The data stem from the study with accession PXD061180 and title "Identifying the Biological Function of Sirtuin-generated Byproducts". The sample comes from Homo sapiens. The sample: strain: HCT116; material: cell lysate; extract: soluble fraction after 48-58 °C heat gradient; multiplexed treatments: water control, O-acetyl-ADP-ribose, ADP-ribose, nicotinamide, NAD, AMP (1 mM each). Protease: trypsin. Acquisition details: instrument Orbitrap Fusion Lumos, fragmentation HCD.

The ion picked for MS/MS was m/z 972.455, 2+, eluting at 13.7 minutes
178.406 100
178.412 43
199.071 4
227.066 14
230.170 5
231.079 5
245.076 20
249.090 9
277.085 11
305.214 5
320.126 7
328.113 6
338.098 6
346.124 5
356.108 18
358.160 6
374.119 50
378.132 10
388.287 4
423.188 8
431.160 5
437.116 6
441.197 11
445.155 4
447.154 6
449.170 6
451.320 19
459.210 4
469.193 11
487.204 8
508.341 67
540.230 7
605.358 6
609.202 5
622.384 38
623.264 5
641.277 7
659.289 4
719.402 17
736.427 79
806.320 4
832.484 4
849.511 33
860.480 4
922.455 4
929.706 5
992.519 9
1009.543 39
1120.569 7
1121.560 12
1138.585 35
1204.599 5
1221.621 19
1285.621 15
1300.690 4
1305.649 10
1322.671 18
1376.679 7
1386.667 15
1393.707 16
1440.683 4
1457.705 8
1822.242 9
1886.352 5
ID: EDEIATM(ox)EC(cam)INNGK(tmtpro)
Match confidence: confident
Mods: oxidation on M7, carbamidomethylation on C9 and a TMTpro tag on K14; Theoretical neutral mass: 1942.8937 Da; Neutral mass: 1942.895 Da; Stretches of unproven order: E1-D2
Explained peaks:
227.066: b2-H2O
231.079: int TM(ox)-H2O
245.076: b2
249.090: int TM(ox)
277.085: int M(ox)E
305.214: whole tag
320.126: int ATM(ox)
346.124: a3
356.108: b3-H2O
358.160: int DEI
374.119: b3
378.132: int TM(ox)E
437.116: int M(ox)EC(cam)
449.170: int ATM(ox)E
451.320: y1
459.210: a4
469.193: b4-H2O
487.204: b4
508.341: y2
540.230: b5-H2O
605.358: y3-NH3
622.384: y3
641.277: b6-H2O
659.289: b6
719.402: y4-NH3
736.427: y4
806.320: b7
832.484: y5-NH3
849.511: y5
992.519: y6-NH3
1009.543: y6
1120.569: y7-H2O
1121.560: y7-NH3
1138.585: y7
1221.621: y8-CH4SO
1285.621: y8
1322.671: y9-CH4SO
1386.667: y9
1393.707: y10-CH4SO
1440.683: y10-NH3
1457.705: y10